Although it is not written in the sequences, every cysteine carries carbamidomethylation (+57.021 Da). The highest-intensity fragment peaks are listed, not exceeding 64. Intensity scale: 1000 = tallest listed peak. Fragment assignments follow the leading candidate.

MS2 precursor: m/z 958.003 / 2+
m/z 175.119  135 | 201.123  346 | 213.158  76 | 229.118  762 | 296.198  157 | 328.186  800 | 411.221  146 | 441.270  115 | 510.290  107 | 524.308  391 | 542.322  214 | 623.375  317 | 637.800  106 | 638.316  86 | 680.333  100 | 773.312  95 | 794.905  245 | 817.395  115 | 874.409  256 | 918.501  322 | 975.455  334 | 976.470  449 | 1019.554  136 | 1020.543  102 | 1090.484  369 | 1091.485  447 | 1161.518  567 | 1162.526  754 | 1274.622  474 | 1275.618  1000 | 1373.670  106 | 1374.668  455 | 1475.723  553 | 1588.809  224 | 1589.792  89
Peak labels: y1 +R 175.119 | y6 680.333 | y7 +H 817.395 | y8 +G 874.409 | y9 +T 975.455 | y10 +D 1090.484 | y11 +A 1161.518 | y12 +L 1274.622 | y12(2+) 637.800 | y13 +V 1373.670 | b2 +DL 229.118 | b3 +V 328.186 | b4 +L 441.270 | b5 +T 542.322 | b5-18 524.308 | b6-18 623.375 | a2 201.123 | LV internal 213.158 | y10 iso1 1091.485 | y11 iso1 1162.526
Sequences that fit: {"DLVLTVLADTGHSAFAER": "very high"}
Precursor neutral mass: 1913.991 Da; Order taken from the database: D1-L2, S13-E17

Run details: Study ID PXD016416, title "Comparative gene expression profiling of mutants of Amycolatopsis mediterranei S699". Organism of origin: Amycolatopsis mediterranei S699. Proteolysis was carried out with trypsin. MS/MS acquired on Q Exactive.